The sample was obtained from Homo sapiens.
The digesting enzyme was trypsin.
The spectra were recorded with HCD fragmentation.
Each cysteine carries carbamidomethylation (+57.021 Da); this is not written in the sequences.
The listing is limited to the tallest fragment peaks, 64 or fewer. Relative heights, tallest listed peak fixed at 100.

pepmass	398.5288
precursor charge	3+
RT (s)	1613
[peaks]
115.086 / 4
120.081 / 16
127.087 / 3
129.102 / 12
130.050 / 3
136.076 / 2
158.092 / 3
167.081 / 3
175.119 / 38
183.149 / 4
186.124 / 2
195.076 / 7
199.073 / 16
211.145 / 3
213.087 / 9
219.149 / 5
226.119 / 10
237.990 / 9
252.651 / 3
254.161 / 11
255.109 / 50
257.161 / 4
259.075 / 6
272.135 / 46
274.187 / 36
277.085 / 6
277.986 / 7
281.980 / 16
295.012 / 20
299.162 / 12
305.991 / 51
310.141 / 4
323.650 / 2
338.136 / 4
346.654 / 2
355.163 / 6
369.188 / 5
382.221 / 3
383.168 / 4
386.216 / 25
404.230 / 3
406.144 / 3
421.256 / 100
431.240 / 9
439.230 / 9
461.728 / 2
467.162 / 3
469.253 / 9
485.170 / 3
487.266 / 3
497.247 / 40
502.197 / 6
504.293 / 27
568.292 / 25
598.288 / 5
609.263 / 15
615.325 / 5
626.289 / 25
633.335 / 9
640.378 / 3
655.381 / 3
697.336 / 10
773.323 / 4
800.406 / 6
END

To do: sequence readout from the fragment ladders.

The precursor's neutral mass is 1192.565 Da, given m/z 398.5288 and charge 3+.

The y series is read from the C-terminus and starts from water plus a proton (19.018):
y1 175.119: +156.101 = R
y2 274.187: +99.068 = V
y3 421.256: +147.069 = F
y4 568.292: +147.036 = M(+15.99)
y5 697.336: +129.044 = E
Spacing between the final y ion and MH+: 496.24 = an unread stretch

We read the b series from the N-terminus, starting from a proton (1.007):
b2 272.135: +271.128 = a gap that may be D + R (this step gives no order)
b3 369.188: +97.053 = P
b4 497.247: +128.059 = Q
b5 626.289: +129.042 = E
b6 773.323: +147.034 = M(+15.99)
Spacing between the final b ion and MH+ minus water: 402.24 = an unread stretch

Combined: [271.128 Da]PQEM[+15.9949]FVR. These steps give only the mass of each gap.

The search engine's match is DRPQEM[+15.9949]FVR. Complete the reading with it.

- DR: calculated 271.128, observed 271.128
Peptide mass: 1192.566 Da (calculated).

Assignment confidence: very high, 99%
Ion assignments:
| m/z | ion |
|---|---|
| 120.08 | immonium F |
| 158.09 | y1-NH3 |
| 175.12 | y1 |
| 226.12 | internal PQ |
| 254.16 | internal RP |
| 255.11 | b2-NH3 |
| 257.16 | y2-NH3 |
| 259.08 | internal EM[+15.9949]-H2O |
| 272.14 | b2 |
| 274.19 | y2 |
| 277.09 | internal EM[+15.9949] |
| 355.16 | internal PQE |
| 369.19 | b3 |
| 382.22 | internal RPQ |
| 404.23 | y3-NH3 |
| 421.26 | y3 |
| 461.73 | y7++ |
| 469.25 | a4 |
| 497.25 | b4 |
| 502.20 | internal PQEM[+15.9949] |
| 504.29 | y4-CH4SO |
| 568.29 | y4 |
| 609.26 | b5-NH3 |
| 626.29 | b5 |
| 633.34 | y5-CH4SO |
| 697.34 | y5 |
| 773.32 | b6 |